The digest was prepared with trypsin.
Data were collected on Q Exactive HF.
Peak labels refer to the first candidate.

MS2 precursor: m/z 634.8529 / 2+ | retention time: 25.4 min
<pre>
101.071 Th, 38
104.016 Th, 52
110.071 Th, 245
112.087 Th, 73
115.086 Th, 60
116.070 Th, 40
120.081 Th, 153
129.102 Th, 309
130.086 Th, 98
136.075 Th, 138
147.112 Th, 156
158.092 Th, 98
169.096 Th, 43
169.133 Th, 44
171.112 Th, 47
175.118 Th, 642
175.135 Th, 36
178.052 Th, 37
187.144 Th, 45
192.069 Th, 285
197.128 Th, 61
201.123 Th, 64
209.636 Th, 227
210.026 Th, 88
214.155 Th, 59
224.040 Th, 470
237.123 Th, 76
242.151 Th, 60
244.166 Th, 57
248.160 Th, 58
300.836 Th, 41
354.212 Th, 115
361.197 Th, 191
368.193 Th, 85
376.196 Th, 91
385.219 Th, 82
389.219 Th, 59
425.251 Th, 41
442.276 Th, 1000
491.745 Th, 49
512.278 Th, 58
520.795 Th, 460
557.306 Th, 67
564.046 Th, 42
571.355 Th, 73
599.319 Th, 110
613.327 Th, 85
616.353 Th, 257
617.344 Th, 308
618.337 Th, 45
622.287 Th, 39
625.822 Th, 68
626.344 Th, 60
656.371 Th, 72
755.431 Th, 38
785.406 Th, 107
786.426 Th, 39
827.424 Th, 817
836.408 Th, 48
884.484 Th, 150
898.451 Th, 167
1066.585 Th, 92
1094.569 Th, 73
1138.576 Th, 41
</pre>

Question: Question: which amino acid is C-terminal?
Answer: Arginine, written R.

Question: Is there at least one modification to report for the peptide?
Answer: Negative.

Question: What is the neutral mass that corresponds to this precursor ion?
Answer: The neutral mass is 1267.691 Da, from (m/z − 1.00728) × 2.

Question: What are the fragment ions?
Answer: 112.09 -> R-NH3 immonium, 158.09 -> y1-NH3, 169.10 -> AP internal, 169.13 -> PV-CO internal, 175.12 -> y1, 197.13 -> PV internal, 201.12 -> a2, 354.21 -> y3-NH3, 368.19 -> b3-NH3, 385.22 -> b3, 425.25 -> y4-NH3, 442.28 -> y4, 512.28 -> y9-NH3++, 520.80 -> y9++, 557.31 -> y5, 613.33 -> b5, 626.34 -> p-NH3++, 656.37 -> y6, 785.41 -> y7, 827.42 -> b7, 884.48 -> y8, 898.45 -> b8, 1066.59 -> a10, 1094.57 -> b10, 1138.58 -> y10-NH3

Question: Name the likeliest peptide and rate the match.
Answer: IDRVEVDAPVR, 99%